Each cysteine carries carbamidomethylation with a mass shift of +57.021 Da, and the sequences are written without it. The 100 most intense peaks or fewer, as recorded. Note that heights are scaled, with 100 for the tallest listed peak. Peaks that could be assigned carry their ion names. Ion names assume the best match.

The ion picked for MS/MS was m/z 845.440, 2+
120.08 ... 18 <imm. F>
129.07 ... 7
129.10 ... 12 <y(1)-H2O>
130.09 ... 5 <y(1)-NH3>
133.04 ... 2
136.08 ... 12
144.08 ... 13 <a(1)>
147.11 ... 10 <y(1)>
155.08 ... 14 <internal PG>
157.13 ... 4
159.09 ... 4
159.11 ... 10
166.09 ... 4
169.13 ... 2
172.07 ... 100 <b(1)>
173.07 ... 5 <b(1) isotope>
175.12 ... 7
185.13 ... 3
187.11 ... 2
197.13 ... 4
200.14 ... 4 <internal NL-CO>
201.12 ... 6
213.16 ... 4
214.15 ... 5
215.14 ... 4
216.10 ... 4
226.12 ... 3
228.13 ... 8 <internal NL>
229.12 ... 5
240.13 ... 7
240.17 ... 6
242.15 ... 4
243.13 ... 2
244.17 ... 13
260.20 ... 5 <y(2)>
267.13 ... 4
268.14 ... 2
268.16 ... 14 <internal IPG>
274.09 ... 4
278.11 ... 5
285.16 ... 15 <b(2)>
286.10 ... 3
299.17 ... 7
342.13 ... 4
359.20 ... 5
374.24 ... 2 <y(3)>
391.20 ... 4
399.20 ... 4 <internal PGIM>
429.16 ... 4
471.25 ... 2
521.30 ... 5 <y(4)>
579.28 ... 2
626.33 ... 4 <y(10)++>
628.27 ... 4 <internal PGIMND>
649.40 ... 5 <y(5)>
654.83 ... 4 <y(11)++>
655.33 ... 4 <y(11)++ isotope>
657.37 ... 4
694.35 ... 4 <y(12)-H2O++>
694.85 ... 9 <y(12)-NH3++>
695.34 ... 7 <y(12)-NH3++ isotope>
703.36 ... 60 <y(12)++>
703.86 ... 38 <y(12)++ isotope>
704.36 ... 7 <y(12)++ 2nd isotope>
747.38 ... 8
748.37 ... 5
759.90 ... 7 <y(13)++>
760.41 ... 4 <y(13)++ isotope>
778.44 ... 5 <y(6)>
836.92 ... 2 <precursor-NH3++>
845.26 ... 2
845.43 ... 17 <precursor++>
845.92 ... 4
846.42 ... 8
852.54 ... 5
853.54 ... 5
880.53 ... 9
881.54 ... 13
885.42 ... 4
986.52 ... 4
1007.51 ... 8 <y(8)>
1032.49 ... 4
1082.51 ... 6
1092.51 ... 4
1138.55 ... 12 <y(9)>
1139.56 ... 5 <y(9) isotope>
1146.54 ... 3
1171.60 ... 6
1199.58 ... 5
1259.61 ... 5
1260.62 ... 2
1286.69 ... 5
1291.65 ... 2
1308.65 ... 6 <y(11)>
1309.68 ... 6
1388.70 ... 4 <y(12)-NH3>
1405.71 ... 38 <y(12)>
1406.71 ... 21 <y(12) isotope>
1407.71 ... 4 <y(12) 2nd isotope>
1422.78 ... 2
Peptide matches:
1. [+43.0058]-QIPGIMNDEKFNLK - highly likely, 90%
PTMs: carbamylation on the N-terminus
Molecular formula: C74H120N20O23S
Calculated mass: 1688.8556 Da
Share of listed intensity explained: 64%
Organism: Homo sapiens
Residues the ladder does not order: N7-D8

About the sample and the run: Taxonomy: Homo sapiens. Fragmentation by HCD.